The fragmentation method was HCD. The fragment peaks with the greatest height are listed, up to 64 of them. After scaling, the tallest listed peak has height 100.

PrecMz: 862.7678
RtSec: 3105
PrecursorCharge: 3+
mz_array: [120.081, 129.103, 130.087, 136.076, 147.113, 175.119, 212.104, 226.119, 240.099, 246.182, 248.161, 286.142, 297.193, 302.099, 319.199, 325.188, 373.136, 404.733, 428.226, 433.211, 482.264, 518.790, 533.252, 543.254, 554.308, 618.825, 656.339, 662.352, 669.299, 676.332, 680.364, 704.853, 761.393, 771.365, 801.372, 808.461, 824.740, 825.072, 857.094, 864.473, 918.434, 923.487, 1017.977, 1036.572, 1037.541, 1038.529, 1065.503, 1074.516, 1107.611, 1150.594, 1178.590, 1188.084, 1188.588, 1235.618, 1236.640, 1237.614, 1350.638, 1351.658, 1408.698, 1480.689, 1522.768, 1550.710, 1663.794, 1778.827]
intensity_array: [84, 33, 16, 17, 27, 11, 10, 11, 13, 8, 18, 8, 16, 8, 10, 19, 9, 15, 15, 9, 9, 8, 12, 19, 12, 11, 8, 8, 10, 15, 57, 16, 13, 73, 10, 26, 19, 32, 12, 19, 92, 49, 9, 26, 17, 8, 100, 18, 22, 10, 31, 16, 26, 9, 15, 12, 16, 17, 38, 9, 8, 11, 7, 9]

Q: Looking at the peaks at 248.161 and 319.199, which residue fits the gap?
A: Measured gap 71.038 versus residue mass 71.037: a match to alanine (A).

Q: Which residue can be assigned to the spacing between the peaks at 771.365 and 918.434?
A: Spacing 147.069 -> phenylalanine (F), residue mass 147.068.

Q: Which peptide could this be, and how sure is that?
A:
  RGVDDLDFFIGDEAIDKPTYATK, probability 0.99

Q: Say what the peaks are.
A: 147.113 [y1 +K], 248.161 [y2 +T], 319.199 [y3 +A], 482.264 [y4 +Y], 680.364 [y6 +PT], 808.461 [y7 +K], 404.733 [y7++], 923.487 [y8 +D], 1036.572 [y9 +I], 518.790 [y9++], 1107.611 [y10 +A], 554.308 [y10++], 1236.640 [y11 +E], 618.825 [y11++], 1408.698 [y13 +GD], 704.853 [y13++], 761.393 [y14++ +I], 428.226 [b4], 543.254 [b5 +D], 656.339 [b6 +L], 771.365 [b7 +D], 918.434 [b8 +F], 1065.503 [b9 +F], 533.252 [b9++], 1178.590 [b10 +I], 1235.618 [b11 +G], 1350.638 [b12 +D], 1550.710 [b14 +EA], 1663.794 [b15 +I], 1778.827 [b16 +D], 129.103 [y1-H2O], 130.087 [y1-NH3], 662.352 [y6-H2O], 1150.594 [a10], 857.094 [precursor-NH3+++], 286.142 [IGD internal], 302.099 [GDE internal], 373.136 [GDEA internal], 433.211 [FIGD internal], 120.081 [imm. F], 136.076 [imm. Y]

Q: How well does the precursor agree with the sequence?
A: That is an error of +6.4 ppm, since the calculated m/z is 862.7623.

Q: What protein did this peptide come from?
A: Actin-related protein 3B (ACTR3B, Q9P1U1), residues 53 to 75.